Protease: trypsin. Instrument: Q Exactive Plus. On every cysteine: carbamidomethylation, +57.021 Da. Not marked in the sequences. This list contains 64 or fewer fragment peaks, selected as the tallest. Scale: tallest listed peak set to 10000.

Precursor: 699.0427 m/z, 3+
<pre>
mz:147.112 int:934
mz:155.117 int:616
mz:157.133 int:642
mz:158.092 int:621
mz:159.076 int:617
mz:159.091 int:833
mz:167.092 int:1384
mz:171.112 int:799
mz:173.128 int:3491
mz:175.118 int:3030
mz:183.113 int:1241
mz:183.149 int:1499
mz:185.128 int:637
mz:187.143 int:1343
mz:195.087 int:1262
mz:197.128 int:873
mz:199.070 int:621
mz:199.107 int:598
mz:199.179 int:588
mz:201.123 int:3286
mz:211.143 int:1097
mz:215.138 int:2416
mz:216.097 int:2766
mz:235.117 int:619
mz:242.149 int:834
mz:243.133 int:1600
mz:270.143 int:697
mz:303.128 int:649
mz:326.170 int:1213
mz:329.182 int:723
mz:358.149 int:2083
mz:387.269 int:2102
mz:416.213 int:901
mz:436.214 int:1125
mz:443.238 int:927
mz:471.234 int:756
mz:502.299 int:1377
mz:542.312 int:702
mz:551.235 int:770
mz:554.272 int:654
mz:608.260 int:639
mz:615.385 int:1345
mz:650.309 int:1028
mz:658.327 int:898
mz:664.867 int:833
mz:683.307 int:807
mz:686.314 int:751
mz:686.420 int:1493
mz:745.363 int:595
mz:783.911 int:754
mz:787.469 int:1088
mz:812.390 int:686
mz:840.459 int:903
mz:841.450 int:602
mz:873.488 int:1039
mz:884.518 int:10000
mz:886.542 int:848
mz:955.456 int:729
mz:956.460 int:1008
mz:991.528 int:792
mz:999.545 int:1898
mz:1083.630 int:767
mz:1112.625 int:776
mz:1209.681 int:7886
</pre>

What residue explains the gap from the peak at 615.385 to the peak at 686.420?
Gap: 71.035 | Match: alanine (A) | Residue mass: 71.037

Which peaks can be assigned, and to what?
175.118 is y1, 387.269 is y3, 502.299 is y4, 615.385 is y5, 686.420 is y6, 787.469 is y7, 884.518 is y8, 999.545 is y9, 1112.625 is y10, 1209.681 is y11, 783.911 is y14++, 840.459 is y15++, 991.528 is y18++, 201.123 is b2, 416.213 is b4, 158.092 is y1-NH3, 664.867 is y12-H2O++, 183.113 is b2-H2O, 270.143 is b3-H2O, 173.128 is a2, 157.133 is int. AI-CO, 167.092 is int. GH-CO, 171.112 is int. PT-CO, 183.149 is int. PL-CO, 185.128 is int. AI, 195.087 is int. GH, 199.107 is int. PT, 211.143 is int. PL, 216.097 is int. SQ, 235.117 is int. HP, 242.149 is int. QL, 303.128 is int. SSQ, 326.170 is int. PLD, 329.182 is int. SQL, 358.149 is int. YGH, 471.234 is int. LYGH

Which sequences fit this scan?
LSSQLYGHPLDPTAIDIVR, firm, 99%

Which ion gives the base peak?
The ion y8 accounts for m/z 884.518: the last 8 residues (PTAIDIVR), charge 1+.

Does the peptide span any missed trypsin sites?
Missed sites: 0.